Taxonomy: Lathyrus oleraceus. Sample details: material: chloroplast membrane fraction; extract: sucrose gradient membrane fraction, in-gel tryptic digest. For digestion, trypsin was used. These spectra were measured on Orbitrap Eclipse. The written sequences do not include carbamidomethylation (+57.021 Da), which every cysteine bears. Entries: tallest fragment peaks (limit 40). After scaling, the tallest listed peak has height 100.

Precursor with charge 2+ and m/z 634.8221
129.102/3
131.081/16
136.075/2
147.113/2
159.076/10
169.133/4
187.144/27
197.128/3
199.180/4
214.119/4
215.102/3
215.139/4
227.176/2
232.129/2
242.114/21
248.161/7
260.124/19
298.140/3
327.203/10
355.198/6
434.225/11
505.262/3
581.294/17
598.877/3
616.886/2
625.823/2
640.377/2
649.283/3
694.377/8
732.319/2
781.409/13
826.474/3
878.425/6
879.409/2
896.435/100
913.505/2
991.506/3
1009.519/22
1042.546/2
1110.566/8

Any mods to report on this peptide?
Yes. The peptide carries the following: deamidation on N5.

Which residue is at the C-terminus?
Lysine, written K.

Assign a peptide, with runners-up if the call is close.
SATIN[+0.9840]SIFGETK
Confidence: secure, 99%
Could also be: none

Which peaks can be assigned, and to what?
* 129.10 = y1-H2O
* 131.08 = a2
* 147.11 = y1
* 159.08 = b2
* 187.14 = int TI-CO
* 197.13 = int TI-H2O
* 215.14 = int TI
* 232.13 = a3
* 242.11 = b3-H2O
* 248.16 = y2
* 260.12 = b3
* 355.20 = b4-H2O
* 434.23 = y4
* 505.26 = y9^2+
* 581.29 = y5
* 694.38 = y6
* 781.41 = y7
* 878.43 = y8-H2O
* 879.41 = y8-NH3
* 896.44 = y8
* 991.51 = y9-H2O
* 1009.52 = y9
* 1110.57 = y10

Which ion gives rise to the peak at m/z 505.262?
Ion: y9^2+. m/z: 505.262. Corresponds to the last 9 residues (INSIFGETK), charge 2+.

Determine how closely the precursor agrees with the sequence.
Theoretical m/z = 634.8221, thus error = 0.0 ppm.

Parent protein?
Chloroplast protein import component Toc159 (Q9LKR1, Pisum sativum), residues 842 to 853; it is shared, with other genes numbering 3.

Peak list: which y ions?
y1, y2, y4, y5, y6, y7, y8, y9 and y10.